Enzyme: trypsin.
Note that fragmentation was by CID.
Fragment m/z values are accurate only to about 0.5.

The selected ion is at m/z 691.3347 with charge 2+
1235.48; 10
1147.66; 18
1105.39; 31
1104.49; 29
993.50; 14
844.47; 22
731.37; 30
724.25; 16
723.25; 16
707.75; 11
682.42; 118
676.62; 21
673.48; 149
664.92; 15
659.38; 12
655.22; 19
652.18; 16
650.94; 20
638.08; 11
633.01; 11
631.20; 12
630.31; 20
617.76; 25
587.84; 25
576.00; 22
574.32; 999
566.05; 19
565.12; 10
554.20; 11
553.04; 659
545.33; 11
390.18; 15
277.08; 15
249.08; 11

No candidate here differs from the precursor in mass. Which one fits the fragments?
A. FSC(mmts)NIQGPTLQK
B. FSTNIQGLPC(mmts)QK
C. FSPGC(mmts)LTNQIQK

C - FSPGC(mmts)LTNQIQK.

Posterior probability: 0.99
Matched peaks: [(574.32, "y(10) 2+"), (617.76, "y(11) 2+"), (630.31, "y(5)"), (682.42, "p-H2O 2+"), (731.37, "y(6)"), (844.47, "y(7)"), (1235.48, "b(11)")]